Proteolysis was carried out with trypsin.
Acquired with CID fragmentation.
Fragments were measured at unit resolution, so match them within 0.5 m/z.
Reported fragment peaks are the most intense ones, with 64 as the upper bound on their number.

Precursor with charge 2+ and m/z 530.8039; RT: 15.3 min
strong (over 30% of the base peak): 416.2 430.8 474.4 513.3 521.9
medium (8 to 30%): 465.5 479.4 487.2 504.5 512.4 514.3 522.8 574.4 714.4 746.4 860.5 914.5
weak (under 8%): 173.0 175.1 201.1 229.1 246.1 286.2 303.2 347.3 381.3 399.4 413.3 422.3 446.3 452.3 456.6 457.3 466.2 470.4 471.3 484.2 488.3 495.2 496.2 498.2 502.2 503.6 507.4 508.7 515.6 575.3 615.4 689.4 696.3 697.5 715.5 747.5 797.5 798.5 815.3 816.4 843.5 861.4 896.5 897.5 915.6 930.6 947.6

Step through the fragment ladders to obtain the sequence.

For precursor m/z 530.8039 and charge 2+: neutral mass 1059.593 Da.

y series (read from the C-terminus; start 19.018, water plus a proton):
y2 246.1: +227.1 = possibly A + R, or K/Q + V, or L/I + N
y3 347.3: +101.2 = T
y4 446.3: +99.0 = V
y5 574.4: +128.1 = K/Q
y6 689.4: +115.0 = D
y7 746.4: +57.0 = G
y8 860.5: +114.1 = N
y9 947.6: +87.1 = S
Whole peptide (MH+) minus the last y ion: 113.0 = L/I

b-ion series, N-terminus onward, starting at 1.007 (a proton):
b2 201.1: +200.1 = possibly A + E, or C + P, or L/I + S, or T + V
b? 487.2: +286.1 = a stretch that the mass alone does not identify
b? 615.4: +128.2 = K/Q
b? 714.4: +99.0 = V
b? 914.5: +200.1 = possibly A + E, or C + P, or L/I + S, or T + V
(MH+ - H2O) less the final b ion: 128.1 = K/Q

From b 914.5, y 246.1 and the neutral mass: 99.0 = V

Assigned peptide LSNGDKVTVK, theoretical mass 1059.592 Da. These steps cannot tell L from I or K from Q.

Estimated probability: 99%
Assigned peaks: 521.9 is prec-H2O++; 474.4 is y9++; 430.8 is y8++; 914.5 is b9; 860.5 is y8; 746.4 is y7; 714.4 is b7; 465.5 is y9-H2O++; 574.4 is y5; 487.2 is b5; 446.3 is y4; 896.5 is b9-H2O; 861.4 is y8 M+1; 347.3 is y3; 915.6 is b9 M+1; 689.4 is y6; 246.1 is y2; 843.5 is y8-NH3; 696.3 is b7-H2O; 947.6 is y9; 747.5 is y7 M+1; 201.1 is b2; 575.3 is y5 M+1; 797.5 is b8-H2O; 615.4 is b6; 715.5 is b7 M+1; 488.3 is b5 M+1